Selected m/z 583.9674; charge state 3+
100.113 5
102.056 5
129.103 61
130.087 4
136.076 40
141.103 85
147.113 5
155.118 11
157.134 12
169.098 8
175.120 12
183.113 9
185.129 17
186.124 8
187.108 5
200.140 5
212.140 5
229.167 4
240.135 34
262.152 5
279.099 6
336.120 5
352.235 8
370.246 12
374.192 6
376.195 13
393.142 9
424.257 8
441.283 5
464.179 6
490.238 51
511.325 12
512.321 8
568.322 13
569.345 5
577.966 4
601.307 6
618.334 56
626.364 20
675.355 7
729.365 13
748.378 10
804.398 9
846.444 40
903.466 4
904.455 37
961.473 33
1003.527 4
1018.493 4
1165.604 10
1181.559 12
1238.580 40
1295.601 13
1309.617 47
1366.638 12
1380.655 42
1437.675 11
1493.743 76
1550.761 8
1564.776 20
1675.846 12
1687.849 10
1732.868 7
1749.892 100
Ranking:
* [Carbamidomethyl]-KALAAGGYDVEKNNSR (0.55)
* K[Carbamidomethyl]ALAAGGYDVEKNNSR (0.30)
* anything else (0.15)
Neutral mass: 1748.880 Da
Annotation, assuming the first: 102.06 -> imm(E) | 136.08 -> imm(Y) | 157.13 -> internal AL-CO | 175.12 -> y1 | 185.13 -> internal AL | 186.12 -> b1 | 212.14 -> b4-H2O²⁺ | 229.17 -> a2 | 240.14 -> b2-NH3 | 262.15 -> y2 | 279.10 -> internal YD | 336.12 -> internal GYD | 352.24 -> b3-H2O | 370.25 -> b3 | 374.19 -> y6²⁺ | 376.20 -> y3 | 393.14 -> internal GGYD | 424.26 -> b4-NH3 | 441.28 -> b4 | 490.24 -> y4 | 512.32 -> b5 | 569.35 -> b6 | 577.97 -> precursor-H2O³⁺ | 601.31 -> y5-NH3 | 618.33 -> y5 | 626.36 -> b7 | 729.37 -> y6-H2O | 846.44 -> y7 | 904.46 -> b9 | 961.47 -> y8 | 1003.53 -> b10 | 1181.56 -> y10 | 1238.58 -> y11 | 1309.62 -> y12 | 1380.66 -> y13 | 1493.74 -> y14 | 1564.78 -> y15 | 1749.89 -> precursor

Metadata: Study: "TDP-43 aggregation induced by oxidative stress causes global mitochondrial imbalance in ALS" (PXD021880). Sample species: Mus musculus. Protease for the digest: trypsin. Spectrometer: Q Exactive HF. Fragments with a clear isotope pattern were recalculated as singly charged ions.